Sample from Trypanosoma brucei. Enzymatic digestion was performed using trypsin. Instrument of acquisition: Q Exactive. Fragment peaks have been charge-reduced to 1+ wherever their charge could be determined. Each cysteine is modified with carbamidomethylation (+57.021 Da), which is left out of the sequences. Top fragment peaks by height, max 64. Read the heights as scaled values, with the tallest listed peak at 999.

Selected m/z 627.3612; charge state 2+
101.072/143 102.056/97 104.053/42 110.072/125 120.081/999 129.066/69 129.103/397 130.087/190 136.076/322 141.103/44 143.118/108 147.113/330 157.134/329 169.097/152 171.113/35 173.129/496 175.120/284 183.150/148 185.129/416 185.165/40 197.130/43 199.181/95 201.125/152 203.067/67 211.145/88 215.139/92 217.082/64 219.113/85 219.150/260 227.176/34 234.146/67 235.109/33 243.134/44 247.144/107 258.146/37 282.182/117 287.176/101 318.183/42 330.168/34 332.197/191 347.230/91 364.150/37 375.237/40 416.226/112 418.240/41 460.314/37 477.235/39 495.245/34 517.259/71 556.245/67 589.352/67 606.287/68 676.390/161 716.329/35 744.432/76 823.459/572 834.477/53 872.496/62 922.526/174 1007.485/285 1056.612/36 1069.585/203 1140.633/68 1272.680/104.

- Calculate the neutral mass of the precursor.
  1252.708 Da, which is the difference m/z − 1.00728 multiplied by 2.

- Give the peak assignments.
    147.113 y1
  234.146 y2
  347.230 y3
  460.314 y4
  589.352 y5
  676.390 y6
  823.459 y7
  922.526 y8
  1140.633 y10
  185.129 b2
  332.197 b3
  129.103 y1-H2O
  130.087 y1-NH3
  157.134 a2
  173.129 internal LS-CO
  199.181 internal LL-CO
  201.125 internal LS
  215.139 internal EL-CO
  217.082 internal SE
  219.113 internal AF
  219.150 internal FV-CO
  227.176 internal LL
  235.109 internal FS
  243.134 internal EL
  247.144 internal FV
  318.183 internal AFV
  330.168 internal SEL
  364.150 internal FSE
  477.235 internal FSEL
  102.056 imm(E)
  120.081 imm(F)

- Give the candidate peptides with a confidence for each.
  IAFVFSELLSK - very high

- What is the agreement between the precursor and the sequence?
  Referenced to the computed m/z of 627.3606, the error is +0.9 ppm.

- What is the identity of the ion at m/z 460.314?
  It is y4 at m/z 460.314: the last 4 residues (LLSK), charge 1+.

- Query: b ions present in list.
  b2 and b3.